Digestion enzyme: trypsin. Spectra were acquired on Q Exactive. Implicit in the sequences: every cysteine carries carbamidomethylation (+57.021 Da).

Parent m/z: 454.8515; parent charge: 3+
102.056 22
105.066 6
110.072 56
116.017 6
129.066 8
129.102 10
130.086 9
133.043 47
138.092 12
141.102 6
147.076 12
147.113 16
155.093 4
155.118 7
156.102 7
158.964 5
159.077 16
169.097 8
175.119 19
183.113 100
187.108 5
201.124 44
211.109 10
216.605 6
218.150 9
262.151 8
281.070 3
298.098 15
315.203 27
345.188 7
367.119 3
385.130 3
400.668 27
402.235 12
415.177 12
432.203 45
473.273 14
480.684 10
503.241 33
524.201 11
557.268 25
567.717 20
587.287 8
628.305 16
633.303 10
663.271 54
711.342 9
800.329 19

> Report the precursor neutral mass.
1361.533 Da, which is the difference m/z − 1.00728 multiplied by 3.

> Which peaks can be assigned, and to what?
102.056 a1 | 110.072 immonium H | 133.043 immonium C(cam) | 141.102 internal AP-CO | 169.097 internal AP | 175.119 y1 | 187.108 internal VS | 201.124 a2 | 211.109 b2-H2O | 216.605 y3++ | 298.098 internal CH | 367.119 internal SCH-H2O | 385.130 internal SCH | 400.668 y6++ | 415.177 y3-NH3 | 432.203 y3 | 480.684 y7++ | 503.241 y4 | 524.201 y8++ | 567.717 y9++ | 663.271 y5 | 800.329 y6

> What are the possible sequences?
EVSSCHCAPCR, probability 99%

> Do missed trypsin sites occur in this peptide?
None were missed.

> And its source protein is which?
Complement component C8 beta chain (C8B, A0A3Q2LBD1), residues 499 to 509.

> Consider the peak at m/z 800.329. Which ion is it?
The m/z 800.329 peak is y6, meaning the last 6 residues (HCAPCR), charge 1+.

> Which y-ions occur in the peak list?
y1, y3, y4, y5, y6, y7, y8 and y9.